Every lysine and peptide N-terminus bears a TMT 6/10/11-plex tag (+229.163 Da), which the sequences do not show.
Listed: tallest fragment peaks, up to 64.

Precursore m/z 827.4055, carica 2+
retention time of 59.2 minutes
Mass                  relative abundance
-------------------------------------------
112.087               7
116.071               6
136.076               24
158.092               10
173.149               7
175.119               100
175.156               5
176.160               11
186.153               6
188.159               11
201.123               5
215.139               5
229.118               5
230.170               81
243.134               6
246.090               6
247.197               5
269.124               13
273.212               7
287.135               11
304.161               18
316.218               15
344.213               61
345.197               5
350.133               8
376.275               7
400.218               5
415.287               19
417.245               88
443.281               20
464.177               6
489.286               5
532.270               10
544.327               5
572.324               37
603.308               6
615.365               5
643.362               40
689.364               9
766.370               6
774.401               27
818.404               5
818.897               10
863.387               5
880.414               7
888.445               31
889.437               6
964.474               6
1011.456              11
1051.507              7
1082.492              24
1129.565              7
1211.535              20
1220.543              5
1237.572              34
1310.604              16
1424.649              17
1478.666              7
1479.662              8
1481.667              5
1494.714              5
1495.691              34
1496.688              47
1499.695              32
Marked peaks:
  175.119 y1 +R
  304.161 y2 +E
  417.245 y3 +I
  532.270 y4 +D
  603.308 y5 +A
  766.370 y6 +Y
  880.414 y7 +N
  1011.456 y8 +M
  1082.492 y9 +A
  1211.535 y10 +E
  1310.604 y11 +V
  344.213 b1 +N
  443.281 b2 +V
  572.324 b3 +E
  643.362 b4 +A
  774.401 b5 +M
  888.445 b6 +N
  1051.507 b7 +Y
  1237.572 b9 +AD
  158.092 y1-NH3
  287.135 y2-NH3
  400.218 y3-NH3
  863.387 y7-NH3
  1220.543 b9-NH3
  316.218 a1
  415.287 a2
  544.327 a3
  615.365 a4
  818.404 prec-H2O(2+)
  818.897 prec-NH3(2+)
  201.123 int. VE-CO
  215.139 int. IE-CO
  229.118 int. VE
  243.134 int. IE
  246.090 int. MN
  350.133 int. YAD
  464.177 int. NYAD
  112.087 imm(R-NH3)
  136.076 imm(Y)
  230.170 intact tag
  889.437 b6 iso1
Possible sequences:
- NVEAMNYADIER (confidence 99%)
Molecular formula: C67[13C]4H113N18[15N]O24S | Cleavages seen: 11 of 11 | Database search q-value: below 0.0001 | Measured neutral mass: 1652.796 Da

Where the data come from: The sample was obtained from Equus caballus. Recorded for this sample: strain: Warmblood; material: gluteus medius muscle; mixed groups: myofibrillar myopathy and control horses in one TMT10 set; extract: RIPA buffer protein extract, tryptic peptides. Proteins were subjected to digestion with trypsin. The measurements were made on Q Exactive HF.